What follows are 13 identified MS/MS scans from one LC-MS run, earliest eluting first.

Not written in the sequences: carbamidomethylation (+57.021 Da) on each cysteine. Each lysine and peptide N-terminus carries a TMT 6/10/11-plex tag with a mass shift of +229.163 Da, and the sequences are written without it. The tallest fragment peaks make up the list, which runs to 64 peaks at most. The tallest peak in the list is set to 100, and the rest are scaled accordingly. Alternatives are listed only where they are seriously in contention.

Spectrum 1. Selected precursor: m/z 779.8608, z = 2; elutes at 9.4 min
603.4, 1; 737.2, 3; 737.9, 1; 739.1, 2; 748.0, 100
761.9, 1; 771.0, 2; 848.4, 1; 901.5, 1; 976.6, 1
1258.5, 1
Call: ASSQSSAGAM[Oxidation]TCR, probability 0.90
Monoisotopic mass: 1557.7078 Da; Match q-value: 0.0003; Protein match: Myomesin 2 (Myom2, Q14BI5); Taxon: Mus musculus
Annotated peaks: {"b4": 603.4, "b7": 848.4, "b9": 976.6, "precursor-18^2": 771.0}

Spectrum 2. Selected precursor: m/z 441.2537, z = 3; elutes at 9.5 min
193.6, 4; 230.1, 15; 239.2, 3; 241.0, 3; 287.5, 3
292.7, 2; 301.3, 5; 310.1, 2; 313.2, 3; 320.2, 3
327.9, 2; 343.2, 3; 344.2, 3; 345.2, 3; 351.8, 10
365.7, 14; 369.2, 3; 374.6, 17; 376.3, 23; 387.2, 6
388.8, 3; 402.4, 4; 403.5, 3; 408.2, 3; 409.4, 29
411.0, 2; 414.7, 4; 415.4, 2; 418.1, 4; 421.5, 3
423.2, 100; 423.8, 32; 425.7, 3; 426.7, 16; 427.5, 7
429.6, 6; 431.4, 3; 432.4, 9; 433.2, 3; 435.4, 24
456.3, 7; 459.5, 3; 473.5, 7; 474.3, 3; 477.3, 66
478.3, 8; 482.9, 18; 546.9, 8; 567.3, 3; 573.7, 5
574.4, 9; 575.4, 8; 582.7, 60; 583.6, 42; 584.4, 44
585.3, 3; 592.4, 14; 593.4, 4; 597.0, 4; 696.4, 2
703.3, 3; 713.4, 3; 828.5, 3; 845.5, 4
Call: RSQEDTK, probability 0.99
Monoisotopic mass: 1320.7403 Da; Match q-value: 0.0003; Protein match: Snurportin-1 (Snupn, Q80W37); Taxon: Mus musculus
Annotated peaks: {"y1": 376.3, "y2": 477.3, "y3": 592.4, "b2": 473.5, "b4^2": 365.7, "b5": 845.5, "b5^2": 423.2, "y3-18": 574.4, "b3-17": 584.4, "precursor-18^3": 435.4, "b2 isotope": 474.3, "y2 isotope": 478.3, "b3-17 isotope": 585.3, "y3 isotope": 593.4}

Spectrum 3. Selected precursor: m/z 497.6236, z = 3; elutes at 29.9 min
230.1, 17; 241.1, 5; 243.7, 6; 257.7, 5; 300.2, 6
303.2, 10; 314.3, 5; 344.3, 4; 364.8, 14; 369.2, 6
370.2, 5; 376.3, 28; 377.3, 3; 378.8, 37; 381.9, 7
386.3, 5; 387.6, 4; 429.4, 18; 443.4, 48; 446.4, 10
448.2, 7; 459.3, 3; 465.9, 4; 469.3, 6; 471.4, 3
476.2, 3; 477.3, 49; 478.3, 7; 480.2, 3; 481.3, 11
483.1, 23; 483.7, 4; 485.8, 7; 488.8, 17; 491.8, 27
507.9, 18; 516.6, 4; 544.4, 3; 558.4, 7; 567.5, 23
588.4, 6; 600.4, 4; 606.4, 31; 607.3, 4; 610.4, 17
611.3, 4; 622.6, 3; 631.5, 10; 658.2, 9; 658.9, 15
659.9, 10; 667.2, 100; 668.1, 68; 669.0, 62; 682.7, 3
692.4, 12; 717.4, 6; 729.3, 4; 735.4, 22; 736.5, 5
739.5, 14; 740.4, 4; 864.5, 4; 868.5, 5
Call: RQLEEETK, probability 0.99
Monoisotopic mass: 1489.8506 Da; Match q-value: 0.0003
Annotated peaks: {"y1": 376.3, "y2": 477.3, "y3": 606.4, "y4": 735.4, "y5": 864.5, "b1": 386.3, "b4^2": 378.8, "b5^2": 443.4, "b6^2": 507.9, "b7^2": 558.4, "y2-18": 459.3, "y3-18": 588.4, "b3-17": 610.4, "precursor-18^3": 491.8, "y1 isotope": 377.3, "y2 isotope": 478.3, "y3 isotope": 607.3, "b3-17 isotope": 611.3, "y4 isotope": 736.5}

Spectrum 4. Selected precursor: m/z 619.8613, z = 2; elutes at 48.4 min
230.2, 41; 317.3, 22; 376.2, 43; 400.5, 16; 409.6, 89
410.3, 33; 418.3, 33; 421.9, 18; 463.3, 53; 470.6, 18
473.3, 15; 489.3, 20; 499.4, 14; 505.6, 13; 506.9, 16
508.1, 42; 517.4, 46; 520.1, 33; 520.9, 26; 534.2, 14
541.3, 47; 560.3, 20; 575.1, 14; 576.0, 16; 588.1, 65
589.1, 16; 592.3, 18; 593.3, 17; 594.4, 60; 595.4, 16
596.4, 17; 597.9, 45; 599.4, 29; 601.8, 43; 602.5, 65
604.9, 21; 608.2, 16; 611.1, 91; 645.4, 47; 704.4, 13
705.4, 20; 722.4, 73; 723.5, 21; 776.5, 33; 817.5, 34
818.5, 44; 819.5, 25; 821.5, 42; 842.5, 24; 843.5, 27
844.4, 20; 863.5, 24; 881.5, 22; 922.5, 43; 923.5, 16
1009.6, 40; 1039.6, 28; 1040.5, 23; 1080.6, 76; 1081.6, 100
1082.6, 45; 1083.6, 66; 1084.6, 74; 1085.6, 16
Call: STVQMSK, probability 0.99
Monoisotopic mass: 1237.7106 Da; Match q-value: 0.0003; Protein match: Secreted phosphoprotein 24 (Spp2, Q8K1I3); Taxon: Mus musculus
Annotated peaks: {"y1": 376.2, "y2": 463.3, "y3": 594.4, "y4": 722.4, "y5": 821.5, "y6": 922.5, "b1": 317.3, "b2": 418.3, "b3": 517.4, "b4": 645.4, "b5": 776.5, "b6": 863.5, "y4-18": 704.4, "y4-17": 705.4, "b3-18": 499.4, "a3": 489.3, "precursor-18^2": 611.1, "y3 isotope": 595.4, "y4 isotope": 723.5, "y6 isotope": 923.5}

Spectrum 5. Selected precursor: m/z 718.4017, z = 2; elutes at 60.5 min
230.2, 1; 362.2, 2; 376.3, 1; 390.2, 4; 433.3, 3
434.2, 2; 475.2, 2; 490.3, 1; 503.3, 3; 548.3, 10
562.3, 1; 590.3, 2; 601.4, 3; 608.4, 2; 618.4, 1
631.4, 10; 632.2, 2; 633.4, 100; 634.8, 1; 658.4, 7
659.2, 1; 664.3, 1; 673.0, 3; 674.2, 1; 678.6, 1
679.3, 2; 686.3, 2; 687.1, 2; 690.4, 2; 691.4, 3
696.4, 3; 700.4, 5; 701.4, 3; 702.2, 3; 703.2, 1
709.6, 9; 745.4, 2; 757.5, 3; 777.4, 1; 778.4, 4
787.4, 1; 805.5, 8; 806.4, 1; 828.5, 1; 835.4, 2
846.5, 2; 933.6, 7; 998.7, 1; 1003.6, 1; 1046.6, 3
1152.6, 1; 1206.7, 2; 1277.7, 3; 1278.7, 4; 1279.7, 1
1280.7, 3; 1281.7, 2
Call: CISTNPTGK, probability 0.99
Monoisotopic mass: 1434.7906 Da; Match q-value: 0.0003; Protein match: Complement factor H-related 1 (Cfhr1, Q61406); Taxon: Mus musculus
Annotated peaks: {"y1": 376.3, "y2": 433.3, "y4": 631.4, "y6": 846.5, "y7": 933.6, "y8": 1046.6, "b1": 390.2, "b2": 503.3, "b3": 590.3, "b4": 691.4, "b5": 805.5, "b5-18": 787.4, "precursor-18^2": 709.6, "y4 isotope": 632.2, "b5 isotope": 806.4}

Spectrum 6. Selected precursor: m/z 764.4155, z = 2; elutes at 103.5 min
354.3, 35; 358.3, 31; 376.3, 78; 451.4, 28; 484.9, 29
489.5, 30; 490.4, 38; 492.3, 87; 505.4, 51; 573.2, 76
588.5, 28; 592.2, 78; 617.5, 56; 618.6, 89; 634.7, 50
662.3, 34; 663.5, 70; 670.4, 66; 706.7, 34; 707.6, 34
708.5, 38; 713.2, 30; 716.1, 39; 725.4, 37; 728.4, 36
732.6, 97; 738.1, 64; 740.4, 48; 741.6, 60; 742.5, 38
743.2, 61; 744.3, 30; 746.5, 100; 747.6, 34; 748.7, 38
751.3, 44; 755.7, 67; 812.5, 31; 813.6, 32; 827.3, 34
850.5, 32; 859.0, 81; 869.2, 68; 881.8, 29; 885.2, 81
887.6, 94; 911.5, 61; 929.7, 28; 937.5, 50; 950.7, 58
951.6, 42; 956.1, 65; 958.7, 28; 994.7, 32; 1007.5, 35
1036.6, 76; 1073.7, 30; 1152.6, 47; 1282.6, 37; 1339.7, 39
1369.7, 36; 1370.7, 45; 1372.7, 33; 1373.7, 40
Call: FDVSSQQMK, probability 0.98
Monoisotopic mass: 1526.8169 Da; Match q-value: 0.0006; Protein match: BBSome complex member BBS5 (Bbs5, Q9CZQ9); Taxon: Mus musculus
Annotated peaks: {"y1": 376.3, "y5": 850.5, "y6": 937.5, "y7": 1036.6, "b2": 492.3, "b8": 1152.6, "y1-18": 358.3, "precursor-18^2": 755.7}

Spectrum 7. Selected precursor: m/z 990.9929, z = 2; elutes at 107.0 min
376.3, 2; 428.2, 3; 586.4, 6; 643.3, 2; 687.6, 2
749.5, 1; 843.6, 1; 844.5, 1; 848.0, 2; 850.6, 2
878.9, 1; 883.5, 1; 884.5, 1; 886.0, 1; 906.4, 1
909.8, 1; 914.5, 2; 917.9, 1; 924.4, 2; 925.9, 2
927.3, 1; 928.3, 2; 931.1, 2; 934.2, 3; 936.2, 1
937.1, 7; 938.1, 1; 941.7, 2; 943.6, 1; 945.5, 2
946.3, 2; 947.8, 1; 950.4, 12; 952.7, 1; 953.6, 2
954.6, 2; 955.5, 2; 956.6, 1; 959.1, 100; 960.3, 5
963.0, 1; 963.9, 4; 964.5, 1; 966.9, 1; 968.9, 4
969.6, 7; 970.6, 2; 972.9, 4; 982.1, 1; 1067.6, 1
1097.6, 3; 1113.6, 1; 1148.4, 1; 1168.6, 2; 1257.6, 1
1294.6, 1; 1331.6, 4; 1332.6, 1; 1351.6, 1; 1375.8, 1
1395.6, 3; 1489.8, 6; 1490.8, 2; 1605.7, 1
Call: M[Oxidation]DGTYACSYTPLK, probability 0.90
Monoisotopic mass: 1979.9738 Da; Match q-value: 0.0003; Protein match: Filamin-B (Flnb, Q80X90); Taxon: Mus musculus
Annotated peaks: {"y3": 586.4, "y5": 850.6, "y7": 1097.6, "y8": 1168.6, "y9": 1331.6, "y11": 1489.8, "b9": 1294.6, "b10": 1395.6, "b12": 1605.7, "y9 isotope": 1332.6, "y11 isotope": 1490.8}

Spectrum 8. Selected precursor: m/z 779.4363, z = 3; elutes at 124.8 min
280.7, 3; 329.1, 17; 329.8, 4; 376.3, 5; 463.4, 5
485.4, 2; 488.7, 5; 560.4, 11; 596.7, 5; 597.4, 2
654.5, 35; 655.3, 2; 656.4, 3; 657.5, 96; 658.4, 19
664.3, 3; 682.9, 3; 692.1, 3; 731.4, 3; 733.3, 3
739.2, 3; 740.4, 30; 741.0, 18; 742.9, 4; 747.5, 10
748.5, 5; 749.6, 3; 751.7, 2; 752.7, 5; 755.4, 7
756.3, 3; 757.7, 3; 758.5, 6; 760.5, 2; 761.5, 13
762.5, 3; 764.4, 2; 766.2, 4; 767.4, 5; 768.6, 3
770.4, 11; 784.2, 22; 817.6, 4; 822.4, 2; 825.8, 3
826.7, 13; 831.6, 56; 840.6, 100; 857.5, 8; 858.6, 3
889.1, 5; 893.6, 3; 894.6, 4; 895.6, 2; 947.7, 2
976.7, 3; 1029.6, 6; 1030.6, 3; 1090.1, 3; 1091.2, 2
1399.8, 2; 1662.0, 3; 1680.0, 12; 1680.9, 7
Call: FKLESEDGDSIPPSK, probability 0.99
Monoisotopic mass: 2335.2880 Da; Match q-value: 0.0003; Protein match: Phosducin (Pdc, Q9QW08); Taxon: Mus musculus
Annotated peaks: {"y1": 376.3, "y2": 463.4, "y3": 560.4, "y3^2": 280.7, "y4": 657.5, "y4^2": 329.1, "y5": 770.4, "y6": 857.5, "y8": 1029.6, "b4": 976.7, "b7^2": 654.5, "b8^2": 682.9, "b9^2": 740.4, "b10^2": 784.2, "b11": 1680.0, "b11^2": 840.6, "b12^2": 889.1, "b11-18": 1662.0, "b11-18^2": 831.6, "y4 isotope": 658.4, "y6 isotope": 858.6, "y8 isotope": 1030.6, "b11 isotope": 1680.9}

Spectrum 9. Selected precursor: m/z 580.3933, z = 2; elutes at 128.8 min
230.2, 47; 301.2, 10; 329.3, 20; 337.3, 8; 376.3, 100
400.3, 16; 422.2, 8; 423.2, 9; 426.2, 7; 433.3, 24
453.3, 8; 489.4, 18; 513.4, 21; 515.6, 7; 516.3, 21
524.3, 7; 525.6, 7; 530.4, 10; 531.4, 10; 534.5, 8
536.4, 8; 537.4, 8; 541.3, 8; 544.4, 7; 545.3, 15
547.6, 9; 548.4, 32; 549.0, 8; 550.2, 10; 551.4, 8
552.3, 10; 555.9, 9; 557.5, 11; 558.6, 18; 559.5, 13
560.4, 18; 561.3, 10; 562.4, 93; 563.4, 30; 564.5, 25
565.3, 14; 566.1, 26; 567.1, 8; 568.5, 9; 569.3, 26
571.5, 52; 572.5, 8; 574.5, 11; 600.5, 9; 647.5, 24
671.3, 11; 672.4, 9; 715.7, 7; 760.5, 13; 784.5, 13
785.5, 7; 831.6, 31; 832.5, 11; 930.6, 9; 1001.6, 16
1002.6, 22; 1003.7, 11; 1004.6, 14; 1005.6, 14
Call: VALSALK, probability 0.99
Monoisotopic mass: 1158.7742 Da; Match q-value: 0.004; Protein match: Rho-related GTP-binding protein RhoF (Rhof, Q8BYP3); Taxon: Mus musculus
Annotated peaks: {"y1": 376.3, "y2": 489.4, "y3": 560.4, "y4": 647.5, "y5": 760.5, "y6": 831.6, "b1": 329.3, "b2": 400.3, "b3": 513.4, "b4": 600.5, "b6": 784.5, "a1": 301.2, "precursor-18^2": 571.5, "b6 isotope": 785.5, "y6 isotope": 832.5}

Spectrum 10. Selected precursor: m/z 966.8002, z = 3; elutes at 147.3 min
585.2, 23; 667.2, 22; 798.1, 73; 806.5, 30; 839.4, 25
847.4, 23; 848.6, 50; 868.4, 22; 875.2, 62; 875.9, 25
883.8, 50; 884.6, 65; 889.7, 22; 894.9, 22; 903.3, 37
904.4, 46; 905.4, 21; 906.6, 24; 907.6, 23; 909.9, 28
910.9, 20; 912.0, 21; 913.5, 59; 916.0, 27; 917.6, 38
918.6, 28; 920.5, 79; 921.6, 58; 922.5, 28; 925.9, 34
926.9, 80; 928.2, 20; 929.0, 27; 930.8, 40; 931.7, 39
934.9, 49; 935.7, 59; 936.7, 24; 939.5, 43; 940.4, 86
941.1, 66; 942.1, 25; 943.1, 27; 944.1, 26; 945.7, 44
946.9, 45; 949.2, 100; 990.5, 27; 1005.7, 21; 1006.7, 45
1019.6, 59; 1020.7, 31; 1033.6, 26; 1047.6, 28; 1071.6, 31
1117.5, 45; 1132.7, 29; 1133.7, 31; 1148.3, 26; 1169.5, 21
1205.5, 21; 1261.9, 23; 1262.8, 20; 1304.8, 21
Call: EMEQNNGHYFDTAIVNSDLDK, probability 0.99
Monoisotopic mass: 2897.3907 Da; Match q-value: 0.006; Protein match: Protein PALS1 (Pals1, Q9JLB2); Taxon: Mus musculus
Annotated peaks: {"y5": 806.5, "y6": 920.5, "y8": 1132.7, "y10": 1304.8, "y19^2": 1205.5, "b8": 1169.5, "b11^2": 798.1, "b12^2": 848.6, "b13^2": 883.8, "b14^2": 940.4, "b18^2": 1148.3, "y7 or y16^2": 1019.6, "y6 isotope": 921.6}

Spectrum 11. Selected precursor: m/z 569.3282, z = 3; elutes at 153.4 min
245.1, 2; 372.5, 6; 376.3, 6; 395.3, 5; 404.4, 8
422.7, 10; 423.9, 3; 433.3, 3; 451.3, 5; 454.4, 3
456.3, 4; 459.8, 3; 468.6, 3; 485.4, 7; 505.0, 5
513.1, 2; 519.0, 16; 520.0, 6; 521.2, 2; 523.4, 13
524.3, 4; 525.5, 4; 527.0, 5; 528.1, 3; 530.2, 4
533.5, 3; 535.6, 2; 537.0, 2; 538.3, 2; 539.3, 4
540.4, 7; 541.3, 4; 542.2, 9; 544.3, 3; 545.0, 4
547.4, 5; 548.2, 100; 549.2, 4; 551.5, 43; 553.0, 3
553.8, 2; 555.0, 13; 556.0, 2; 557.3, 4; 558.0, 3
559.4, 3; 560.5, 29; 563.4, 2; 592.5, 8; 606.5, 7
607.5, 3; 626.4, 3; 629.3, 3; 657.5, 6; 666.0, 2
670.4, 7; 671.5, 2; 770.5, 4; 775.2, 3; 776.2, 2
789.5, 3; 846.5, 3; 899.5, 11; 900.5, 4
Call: SVAGILEHM[Oxidation]FK, probability 0.99
Monoisotopic mass: 1704.9639 Da; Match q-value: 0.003; Protein match: NAD(+) hydrolase SARM1 (Sarm1, Q6PDS3); Taxon: Mus musculus
Annotated peaks: {"y1": 376.3, "y2": 523.4, "y3": 670.4, "b4": 544.3, "b5": 657.5, "b6": 770.5, "b7": 899.5, "b8^2": 519.0, "y4-18": 789.5, "y2 isotope": 524.3, "y3 isotope": 671.5, "b7 isotope": 900.5}

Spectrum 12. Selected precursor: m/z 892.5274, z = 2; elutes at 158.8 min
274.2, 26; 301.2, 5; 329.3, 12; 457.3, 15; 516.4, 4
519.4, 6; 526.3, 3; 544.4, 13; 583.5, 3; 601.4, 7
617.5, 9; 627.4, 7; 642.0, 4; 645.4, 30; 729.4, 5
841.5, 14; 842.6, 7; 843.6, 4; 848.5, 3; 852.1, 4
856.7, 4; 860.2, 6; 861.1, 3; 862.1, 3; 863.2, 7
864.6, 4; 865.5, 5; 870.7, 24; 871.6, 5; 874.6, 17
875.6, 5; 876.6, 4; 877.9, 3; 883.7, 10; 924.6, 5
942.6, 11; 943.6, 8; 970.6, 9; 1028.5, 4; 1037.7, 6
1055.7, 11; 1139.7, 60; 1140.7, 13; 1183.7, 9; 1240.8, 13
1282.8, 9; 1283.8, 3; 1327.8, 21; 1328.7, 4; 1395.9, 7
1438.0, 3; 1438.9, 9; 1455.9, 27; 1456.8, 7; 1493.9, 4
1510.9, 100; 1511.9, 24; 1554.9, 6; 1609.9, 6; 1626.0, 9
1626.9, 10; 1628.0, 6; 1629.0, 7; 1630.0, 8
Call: VQSTPVTIQVIDVR, probability 0.99
Monoisotopic mass: 1783.0406 Da; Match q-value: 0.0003; Protein match: Desmoglein-3 (Dsg3, O35902); Taxon: Mus musculus
Annotated peaks: {"y2": 274.2, "y5": 601.4, "y6": 729.4, "y8": 943.6, "y10": 1139.7, "y11": 1240.8, "y12": 1327.8, "y13": 1455.9, "b1": 329.3, "b2": 457.3, "b3": 544.4, "b4": 645.4, "b6": 841.5, "b7": 942.6, "b8": 1055.7, "b9": 1183.7, "b10": 1282.8, "b11": 1395.9, "b12": 1510.9, "b13": 1609.9, "y13-18": 1438.0, "y13-17": 1438.9, "b3-18": 526.3, "b4-18": 627.4, "b7-18": 924.6, "b8-18": 1037.7, "b12-17": 1493.9, "a1": 301.2, "a3": 516.4, "a4": 617.5, "precursor-18^2": 883.7, "y10 isotope": 1140.7, "b10 isotope": 1283.8, "y12 isotope": 1328.7, "y13 isotope": 1456.8, "b12 isotope": 1511.9}

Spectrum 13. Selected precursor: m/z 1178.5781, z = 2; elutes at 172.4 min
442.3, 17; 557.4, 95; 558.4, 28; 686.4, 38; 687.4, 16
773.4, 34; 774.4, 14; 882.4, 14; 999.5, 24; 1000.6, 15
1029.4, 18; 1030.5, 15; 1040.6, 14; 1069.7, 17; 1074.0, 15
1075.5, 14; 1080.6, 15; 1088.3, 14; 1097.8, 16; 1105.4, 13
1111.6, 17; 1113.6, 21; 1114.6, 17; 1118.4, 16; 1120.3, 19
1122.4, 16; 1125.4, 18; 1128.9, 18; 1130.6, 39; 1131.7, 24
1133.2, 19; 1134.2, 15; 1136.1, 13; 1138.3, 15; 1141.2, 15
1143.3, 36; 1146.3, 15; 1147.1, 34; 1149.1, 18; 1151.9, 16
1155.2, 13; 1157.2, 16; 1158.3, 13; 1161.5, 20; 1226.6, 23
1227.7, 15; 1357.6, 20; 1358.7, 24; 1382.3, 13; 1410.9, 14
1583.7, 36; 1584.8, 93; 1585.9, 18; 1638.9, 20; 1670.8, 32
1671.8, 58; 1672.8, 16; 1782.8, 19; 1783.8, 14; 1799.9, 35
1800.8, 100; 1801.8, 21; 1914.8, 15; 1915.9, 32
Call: LVDESPENLTFYSENVDR, probability 0.99
Monoisotopic mass: 2355.1433 Da; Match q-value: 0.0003; Protein match: Odorant-binding protein 1a (Obp1a, Q9D3H2); Taxon: Mus musculus
Annotated peaks: {"y7": 882.4, "y8": 1029.4, "y9": 1130.6, "y11": 1357.6, "y13": 1583.7, "y14": 1670.8, "y15": 1799.9, "y16": 1914.8, "b2": 442.3, "b3": 557.4, "b4": 686.4, "b5": 773.4, "b7": 999.5, "b8": 1113.6, "y15-17": 1782.8, "b9 or y10-17": 1226.6, "b3 isotope": 558.4, "b4 isotope": 687.4, "b5 isotope": 774.4, "b7 isotope": 1000.6, "y8 isotope": 1030.5, "b8 isotope": 1114.6, "y9 isotope": 1131.7, "y15-17 isotope": 1783.8}

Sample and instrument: Sampled organism(s): Mus musculus. The digesting enzyme was trypsin. Setup: Orbitrap Fusion Lumos, CID. Fragment m/z values are accurate only to about 0.5.